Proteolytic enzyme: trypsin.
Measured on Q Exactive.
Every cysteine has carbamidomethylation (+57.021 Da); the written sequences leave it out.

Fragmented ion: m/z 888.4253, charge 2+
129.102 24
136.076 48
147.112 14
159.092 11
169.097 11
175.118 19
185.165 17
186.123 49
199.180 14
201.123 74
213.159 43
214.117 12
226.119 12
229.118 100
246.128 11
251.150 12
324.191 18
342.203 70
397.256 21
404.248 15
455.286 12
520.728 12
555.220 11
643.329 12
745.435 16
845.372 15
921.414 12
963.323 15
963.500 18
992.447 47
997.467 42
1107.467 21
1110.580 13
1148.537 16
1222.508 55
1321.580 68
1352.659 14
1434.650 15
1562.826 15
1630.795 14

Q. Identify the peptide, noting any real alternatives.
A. EVILVDDFSDMDHLK
Estimated confidence: firm
Other candidates: -

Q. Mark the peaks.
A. 147.112 = y1, 397.256 = y3, 643.329 = y5, 845.372 = y7, 992.447 = y8, 1107.467 = y9, 1222.508 = y10, 1321.580 = y11, 1434.650 = y12, 229.118 = b2, 342.203 = b3, 455.286 = b4, 129.102 = y1-H2O, 324.191 = b3-H2O, 201.123 = a2, 185.165 = internal-VI-CO, 213.159 = internal-VI, 251.150 = internal-HL

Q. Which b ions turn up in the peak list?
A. b2, b3 and b4.